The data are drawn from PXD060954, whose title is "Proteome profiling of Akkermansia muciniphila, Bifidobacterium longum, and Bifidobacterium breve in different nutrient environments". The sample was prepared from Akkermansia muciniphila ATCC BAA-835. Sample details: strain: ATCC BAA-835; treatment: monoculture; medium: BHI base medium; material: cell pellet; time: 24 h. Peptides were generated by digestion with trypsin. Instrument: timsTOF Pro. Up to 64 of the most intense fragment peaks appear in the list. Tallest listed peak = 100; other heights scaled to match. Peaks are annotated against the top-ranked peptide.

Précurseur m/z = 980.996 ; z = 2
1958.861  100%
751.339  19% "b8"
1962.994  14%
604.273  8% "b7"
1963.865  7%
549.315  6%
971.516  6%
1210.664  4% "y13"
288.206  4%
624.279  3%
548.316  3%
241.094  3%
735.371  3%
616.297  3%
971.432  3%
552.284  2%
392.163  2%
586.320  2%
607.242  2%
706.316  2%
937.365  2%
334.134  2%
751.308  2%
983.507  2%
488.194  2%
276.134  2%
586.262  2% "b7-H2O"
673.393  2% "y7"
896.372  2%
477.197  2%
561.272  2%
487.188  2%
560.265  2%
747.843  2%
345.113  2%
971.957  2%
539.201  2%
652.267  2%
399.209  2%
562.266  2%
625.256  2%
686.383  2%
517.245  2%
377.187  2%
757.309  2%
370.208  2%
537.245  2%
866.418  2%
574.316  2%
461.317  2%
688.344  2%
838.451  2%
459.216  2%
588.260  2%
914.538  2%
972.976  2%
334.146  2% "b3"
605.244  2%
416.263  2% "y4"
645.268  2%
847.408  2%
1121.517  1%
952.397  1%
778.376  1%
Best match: VSM[Oxidation]AAGAFPSNAPAVASAAVR (prob. 0.40)
Neutral mass: 1959.977 Da